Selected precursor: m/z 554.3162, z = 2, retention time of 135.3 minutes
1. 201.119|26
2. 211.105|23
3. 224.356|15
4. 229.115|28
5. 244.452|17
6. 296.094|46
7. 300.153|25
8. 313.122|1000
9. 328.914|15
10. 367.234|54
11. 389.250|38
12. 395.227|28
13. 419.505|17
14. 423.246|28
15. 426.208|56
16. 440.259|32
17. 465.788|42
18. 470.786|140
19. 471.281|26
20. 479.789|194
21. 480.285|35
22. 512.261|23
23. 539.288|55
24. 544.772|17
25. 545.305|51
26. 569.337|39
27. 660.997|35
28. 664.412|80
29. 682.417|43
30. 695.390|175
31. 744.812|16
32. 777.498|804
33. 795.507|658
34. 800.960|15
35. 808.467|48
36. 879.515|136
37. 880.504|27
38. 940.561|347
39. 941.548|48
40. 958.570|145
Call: EVAIRLLYM
Certainty: near certain, 99%
Modifications: none
Matched intensity: 91%
Bonds covered: 7 of 8
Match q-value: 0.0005
Organism: Homo sapiens
Precursor neutral mass: 1106.618 Da
Order not shown by the fragments: E1-V2
What each peak is: 313.122: y2, 426.208: y3, 539.288: y4, 695.390: y5, 808.467: y6, 879.515: y7, 440.259: y7++, 229.115: b2, 300.153: b3, 569.337: b5, 682.417: b6, 795.507: b7, 958.570: b8, 479.789: b8++, 211.105: b2-H2O, 395.227: b4-H2O, 664.412: b6-H2O, 777.498: b7-H2O, 389.250: b7-H2O++, 940.561: b8-H2O, 941.548: b8-NH3, 470.786: b8-H2O++, 471.281: b8-NH3++, 201.119: a2, 545.305: precursor-H2O++

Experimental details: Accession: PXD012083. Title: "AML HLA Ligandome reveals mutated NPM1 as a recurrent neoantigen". Taxonomy: Homo sapiens. There was no protease digestion in this experiment. Fragmentation type: CID.